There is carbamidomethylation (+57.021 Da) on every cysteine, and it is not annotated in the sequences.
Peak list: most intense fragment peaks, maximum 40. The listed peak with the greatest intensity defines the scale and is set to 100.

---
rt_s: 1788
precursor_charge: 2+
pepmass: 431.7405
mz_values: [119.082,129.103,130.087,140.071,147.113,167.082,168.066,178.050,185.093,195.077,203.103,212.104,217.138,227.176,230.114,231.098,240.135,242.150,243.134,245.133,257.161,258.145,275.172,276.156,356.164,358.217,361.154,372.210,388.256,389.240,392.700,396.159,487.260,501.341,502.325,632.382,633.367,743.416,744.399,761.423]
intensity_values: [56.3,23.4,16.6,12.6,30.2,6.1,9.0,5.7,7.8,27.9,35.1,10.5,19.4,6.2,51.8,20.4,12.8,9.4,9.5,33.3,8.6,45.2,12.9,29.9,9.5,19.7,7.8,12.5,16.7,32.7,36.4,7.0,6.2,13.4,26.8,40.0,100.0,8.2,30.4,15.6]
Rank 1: TQMLLQ[Deamidated]K
Confidence: probable
Also possible: TQ[Deamidated]MLLQK [unlikely]
Formula: C37H67N9O12S
Backbone bonds with an ion: 6 of 6
Observed mass: 861.466 Da
Stretches of unproven order: none
Ion assignments (first sequence):
y(5): 633.367
b(2): 230.114
y(2)-H2O: 258.145
int. ML: 245.133
y(3): 389.240
y(6)-NH3: 744.399
y(1): 147.113
y(2): 276.156
y(4): 502.325
y(1)-H2O: 129.103
int. MLL: 358.217
int. ML-CO: 217.138
y(1)-NH3: 130.087
y(6): 761.423
y(3)-NH3: 372.210
b(2)-H2O: 212.104
int. LQ[Deamidated]: 243.134
b(3): 361.154
int. MLLQ[Deamidated]: 487.260
int. LL: 227.176

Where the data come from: The specimen is from Homo sapiens. Fragmentation | HCD.